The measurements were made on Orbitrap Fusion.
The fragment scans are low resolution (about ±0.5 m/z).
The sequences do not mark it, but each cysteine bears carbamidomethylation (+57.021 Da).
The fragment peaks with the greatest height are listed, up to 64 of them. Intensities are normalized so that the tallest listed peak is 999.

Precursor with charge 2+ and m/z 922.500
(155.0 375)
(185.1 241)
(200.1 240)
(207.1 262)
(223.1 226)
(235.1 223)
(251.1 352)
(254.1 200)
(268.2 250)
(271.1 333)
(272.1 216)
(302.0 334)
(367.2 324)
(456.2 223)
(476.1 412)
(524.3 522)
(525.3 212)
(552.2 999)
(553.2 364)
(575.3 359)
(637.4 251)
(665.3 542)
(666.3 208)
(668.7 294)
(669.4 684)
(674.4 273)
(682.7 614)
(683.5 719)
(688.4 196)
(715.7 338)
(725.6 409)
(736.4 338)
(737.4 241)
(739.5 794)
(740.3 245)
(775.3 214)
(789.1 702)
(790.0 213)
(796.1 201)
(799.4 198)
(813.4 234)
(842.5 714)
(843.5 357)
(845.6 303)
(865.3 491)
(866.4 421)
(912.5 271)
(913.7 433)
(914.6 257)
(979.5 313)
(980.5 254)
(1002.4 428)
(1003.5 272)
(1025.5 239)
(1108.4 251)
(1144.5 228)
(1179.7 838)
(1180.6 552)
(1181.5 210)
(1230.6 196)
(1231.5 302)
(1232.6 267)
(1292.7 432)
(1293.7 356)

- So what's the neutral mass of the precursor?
  1842.985 Da [(m/z − 1.00728) × 2].

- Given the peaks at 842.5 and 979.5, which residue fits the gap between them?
  The peaks are 137.0 apart, matching histidine (H) with residue mass 137.1.

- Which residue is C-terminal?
  Lysine, K.

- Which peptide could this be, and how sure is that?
  DGELHIAEHPAGHLVLK[+8.0142] - firm

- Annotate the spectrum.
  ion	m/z
y2	268.2
y3	367.2
y6	674.4
y8	842.5
y9	979.5
y11	1179.7
y12	1292.7
y13^2	715.7
b3	302.0
b5	552.2
b6	665.3
b7	736.4
b9	1002.4
b14^2	739.5
b16^2	845.6
a6	637.4
y1 or b2-H2O	155.0
y16^2 or b8	865.3
parent-H2O^2	913.7
b5 iso1	553.2
b6 iso1	666.3
y8 iso1	843.5
b9 iso1	1003.5
y11 iso1	1180.6
y12 iso1	1293.7